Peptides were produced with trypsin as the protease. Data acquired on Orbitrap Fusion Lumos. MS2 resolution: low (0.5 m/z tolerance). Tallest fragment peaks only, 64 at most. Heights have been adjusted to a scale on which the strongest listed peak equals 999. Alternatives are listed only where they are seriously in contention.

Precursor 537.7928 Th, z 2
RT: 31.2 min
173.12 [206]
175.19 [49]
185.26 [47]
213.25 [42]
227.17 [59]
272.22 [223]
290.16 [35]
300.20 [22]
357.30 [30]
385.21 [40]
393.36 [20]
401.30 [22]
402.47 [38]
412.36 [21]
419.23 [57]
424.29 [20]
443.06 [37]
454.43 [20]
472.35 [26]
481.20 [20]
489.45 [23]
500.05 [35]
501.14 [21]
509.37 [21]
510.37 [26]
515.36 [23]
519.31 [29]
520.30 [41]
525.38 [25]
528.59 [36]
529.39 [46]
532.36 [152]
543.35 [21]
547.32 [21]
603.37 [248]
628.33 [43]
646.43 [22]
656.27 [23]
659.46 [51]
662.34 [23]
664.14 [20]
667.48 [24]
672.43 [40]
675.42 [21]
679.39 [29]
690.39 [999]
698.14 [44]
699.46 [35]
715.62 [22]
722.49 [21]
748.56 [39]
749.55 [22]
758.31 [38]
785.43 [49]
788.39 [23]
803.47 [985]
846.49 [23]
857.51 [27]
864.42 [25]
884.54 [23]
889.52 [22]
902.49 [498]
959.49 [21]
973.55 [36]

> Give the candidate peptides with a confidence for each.
TAVLSALEDR (99%)

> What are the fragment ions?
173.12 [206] b2
175.19 [49] y1
185.26 [47] none
213.25 [42] none
227.17 [59] none
272.22 [223] b3
290.16 [35] y2
300.20 [22] none
357.30 [30] a4
385.21 [40] b4
393.36 [20] none
401.30 [22] y3-18
402.47 [38] none
412.36 [21] none
419.23 [57] y3
424.29 [20] none
443.06 [37] none
454.43 [20] none
472.35 [26] b5
481.20 [20] none
489.45 [23] none
500.05 [35] none
501.14 [21] none
509.37 [21] none
510.37 [26] none
515.36 [23] none
519.31 [29] none
520.30 [41] none
525.38 [25] b6-18
528.59 [36] none
529.39 [46] none
532.36 [152] y4
543.35 [21] b6
547.32 [21] none
603.37 [248] y5
628.33 [43] none
646.43 [22] none
656.27 [23] none
659.46 [51] none
662.34 [23] none
664.14 [20] none
667.48 [24] none
672.43 [40] y6-18
675.42 [21] none
679.39 [29] none
690.39 [999] y6
698.14 [44] none
699.46 [35] none
715.62 [22] none
722.49 [21] none
748.56 [39] none
749.55 [22] none
758.31 [38] none
785.43 [49] none
788.39 [23] none
803.47 [985] y7
846.49 [23] none
857.51 [27] none
864.42 [25] none
884.54 [23] y8-18
889.52 [22] none
902.49 [498] y8
959.49 [21] none
973.55 [36] y9

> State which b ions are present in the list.
b2, b3, b4, b5 and b6.